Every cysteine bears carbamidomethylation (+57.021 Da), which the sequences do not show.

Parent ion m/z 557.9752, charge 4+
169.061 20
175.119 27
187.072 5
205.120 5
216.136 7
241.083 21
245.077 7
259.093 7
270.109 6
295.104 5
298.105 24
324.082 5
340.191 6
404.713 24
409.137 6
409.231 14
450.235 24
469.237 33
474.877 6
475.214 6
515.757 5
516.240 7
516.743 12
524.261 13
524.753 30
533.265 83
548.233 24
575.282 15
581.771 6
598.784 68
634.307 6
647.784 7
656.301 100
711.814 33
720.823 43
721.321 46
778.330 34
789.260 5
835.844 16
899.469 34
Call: EGEENDDEDMQEERNPHR
Posterior probability: 0.99
Mods: none
Elemental formula: C85H129N29O40S
Monoisotopic mass: 2227.8672 Da
Precursor error: +2.0 ppm
Share of listed intensity explained: 80%
Protein match: DNA-directed RNA polymerase I subunit RPA1 (POLR1A, O95602)
Peak assignments: 169.061 b2-H2O | 175.119 y1 | 187.072 b2 | 205.120 y3++ | 241.083 int(EE-H2O) | 245.077 int(DE) | 259.093 int(EE) | 298.105 b3-H2O | 340.191 y5++ | 404.713 y6++ | 409.231 y3 | 469.237 y7++ | 524.261 y8-H2O++ | 524.753 y8-NH3++ | 533.265 y8++ | 598.784 y9++ | 647.784 y10-NH3++ | 656.301 y10++ | 711.814 y11-H2O++ | 720.823 y11++ | 721.321 y11++ 13C | 778.330 y12++ | 789.260 b7 | 835.844 y13++

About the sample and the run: The sample was obtained from Homo sapiens. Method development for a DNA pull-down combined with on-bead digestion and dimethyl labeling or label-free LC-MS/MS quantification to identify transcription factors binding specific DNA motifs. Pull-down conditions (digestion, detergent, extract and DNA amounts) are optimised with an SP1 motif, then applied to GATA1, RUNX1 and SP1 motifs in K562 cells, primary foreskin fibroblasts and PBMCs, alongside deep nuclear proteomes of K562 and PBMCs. Experimental condition: treatment: SP1 motif DNA; method: label-free; reduction/alkylation: TCEP and MMTS. Protein digestion was performed with trypsin. Fragmented using HCD.